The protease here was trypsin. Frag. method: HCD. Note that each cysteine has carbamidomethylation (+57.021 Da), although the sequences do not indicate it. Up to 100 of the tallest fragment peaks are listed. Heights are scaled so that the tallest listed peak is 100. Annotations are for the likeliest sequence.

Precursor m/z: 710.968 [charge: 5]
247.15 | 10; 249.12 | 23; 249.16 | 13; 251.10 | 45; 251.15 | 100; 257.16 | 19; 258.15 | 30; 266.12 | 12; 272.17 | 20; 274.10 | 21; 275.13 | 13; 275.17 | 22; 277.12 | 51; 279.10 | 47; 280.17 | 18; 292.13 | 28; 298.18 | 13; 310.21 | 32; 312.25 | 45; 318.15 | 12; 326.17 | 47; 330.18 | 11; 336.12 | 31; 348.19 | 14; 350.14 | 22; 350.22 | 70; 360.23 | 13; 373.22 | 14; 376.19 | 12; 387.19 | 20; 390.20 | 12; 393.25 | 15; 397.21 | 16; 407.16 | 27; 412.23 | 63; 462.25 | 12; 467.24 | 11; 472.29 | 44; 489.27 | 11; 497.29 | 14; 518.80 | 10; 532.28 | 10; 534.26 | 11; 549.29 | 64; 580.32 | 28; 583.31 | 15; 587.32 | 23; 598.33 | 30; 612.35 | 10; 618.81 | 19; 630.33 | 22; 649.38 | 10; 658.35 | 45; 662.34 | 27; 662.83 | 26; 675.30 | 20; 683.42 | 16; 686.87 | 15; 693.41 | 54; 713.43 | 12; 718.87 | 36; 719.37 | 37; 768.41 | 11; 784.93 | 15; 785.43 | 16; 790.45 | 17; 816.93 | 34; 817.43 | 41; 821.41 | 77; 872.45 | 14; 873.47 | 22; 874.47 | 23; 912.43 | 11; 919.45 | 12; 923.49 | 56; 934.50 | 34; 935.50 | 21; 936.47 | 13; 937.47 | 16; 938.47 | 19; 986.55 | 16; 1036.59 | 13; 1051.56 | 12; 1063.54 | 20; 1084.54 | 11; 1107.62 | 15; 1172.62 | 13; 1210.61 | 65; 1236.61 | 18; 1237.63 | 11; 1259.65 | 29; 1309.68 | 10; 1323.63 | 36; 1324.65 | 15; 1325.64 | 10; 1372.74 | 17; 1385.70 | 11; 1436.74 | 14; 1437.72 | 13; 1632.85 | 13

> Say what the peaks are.
275.17 -> y2 | 412.23 -> y3 | 549.29 -> y4 | 937.47 -> y7 | 1236.61 -> y10 | 618.81 -> y10 2+ | 1323.63 -> y11 | 662.34 -> y11 2+ | 1436.74 -> y12 | 718.87 -> y12 2+ | 768.41 -> y13 2+ | 1632.85 -> y14 | 816.93 -> y14 2+ | 251.15 -> b2 | 350.22 -> b3 | 497.29 -> b4 | 598.33 -> b5 | 923.49 -> b8 | 462.25 -> b8 2+ | 1036.59 -> b9 | 518.80 -> b9 2+ | 1107.62 -> b10 | 1385.70 -> b12 | 257.16 -> y2-H2O | 258.15 -> y2-NH3 | 873.47 -> y7-CH4SO | 986.55 -> y8-CH4SO | 1172.62 -> y10-CH4SO | 1259.65 -> y11-CH4SO | 630.33 -> y11-CH4SO 2+ | 1372.74 -> y12-CH4SO | 686.87 -> y12-CH4SO 2+ | 784.93 -> y14-CH4SO 2+ | 872.45 -> y15-H2O 2+ | 580.32 -> b5-H2O | 693.41 -> b6-H2O | 790.45 -> b7-H2O | 274.10 -> int(SGE) | 292.13 -> int(YGA) | 310.21 -> int(PVI) | 326.17 -> int(LPD) | 336.12 -> int(DYG) | 348.19 -> int(VFT) | 350.14 -> int(AYD) | 387.19 -> int(ISGE) | 397.21 -> int(PDLA) | 407.16 -> int(DYGA) | 583.31 -> int(PVISGE) | 675.30 -> int(PDLAYD) | 719.37 -> y12 2+ iso1 | 785.43 -> y14-CH4SO 2+ iso1 | 817.43 -> y14 2+ iso1

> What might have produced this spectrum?
LHVFTLPDLAYDYGALEPVISGEIM(ox)QIHHQK
Reliability: 0.98
Competing matches: -